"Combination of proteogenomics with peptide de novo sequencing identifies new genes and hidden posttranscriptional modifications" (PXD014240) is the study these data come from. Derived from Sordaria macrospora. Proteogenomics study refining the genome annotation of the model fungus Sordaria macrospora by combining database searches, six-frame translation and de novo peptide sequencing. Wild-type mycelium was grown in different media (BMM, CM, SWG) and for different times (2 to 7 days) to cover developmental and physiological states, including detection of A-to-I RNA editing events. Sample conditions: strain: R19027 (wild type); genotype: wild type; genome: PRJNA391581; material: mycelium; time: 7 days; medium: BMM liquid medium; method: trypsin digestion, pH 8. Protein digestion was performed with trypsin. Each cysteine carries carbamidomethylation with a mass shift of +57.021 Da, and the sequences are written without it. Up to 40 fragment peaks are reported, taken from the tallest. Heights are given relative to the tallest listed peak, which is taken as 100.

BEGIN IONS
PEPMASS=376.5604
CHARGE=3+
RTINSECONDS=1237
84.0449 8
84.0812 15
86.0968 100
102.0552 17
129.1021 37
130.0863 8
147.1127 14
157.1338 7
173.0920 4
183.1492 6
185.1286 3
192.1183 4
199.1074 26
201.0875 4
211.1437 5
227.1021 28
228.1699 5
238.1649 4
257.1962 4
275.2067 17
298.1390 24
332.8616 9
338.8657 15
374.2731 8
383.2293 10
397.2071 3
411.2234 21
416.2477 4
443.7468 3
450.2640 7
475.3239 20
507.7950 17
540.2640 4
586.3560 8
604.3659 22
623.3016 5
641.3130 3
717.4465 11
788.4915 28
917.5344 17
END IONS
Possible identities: {"LPEAIETVKK": 0.99}
PTMs: none | Molecular formula: C51H90N12O16 | Calculated monoisotopic mass: 1126.6598 Da | Precursor mass error: -0.4 ppm | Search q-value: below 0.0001 | Protein: L-2-hydroxyglutarate dehydrogenase, mitochondrial (SMACR_03784, A0A8S8ZFF2) | Position in protein: 350-359 | Species: Sordaria macrospora | Order not fixed by the main ion series: none
Fragment annotation:
84.0449	imm E-H2O
84.0812	imm K-NH3
86.0968	imm L/I
102.0552	imm E
129.1021	y1-H2O
130.0863	y1-NH3
147.1127	y1
157.1338	internal-AI-CO
173.0920	internal-EA-CO
183.1492	a2
185.1286	internal-AI
199.1074	internal-PE-CO
201.0875	internal-EA
211.1437	b2
227.1021	internal-PE
228.1699	internal-VK
238.1649	y4++
257.1962	y2-H2O
275.2067	y2
298.1390	internal-PEA
338.8657	y9+++
374.2731	y3
383.2293	a4
411.2234	b4
450.2640	y8-H2O++
475.3239	y4
507.7950	y9++
540.2640	internal-PEAIE
586.3560	y5-H2O
604.3659	y5
641.3130	internal-PEAIET
717.4465	y6
788.4915	y7
917.5344	y8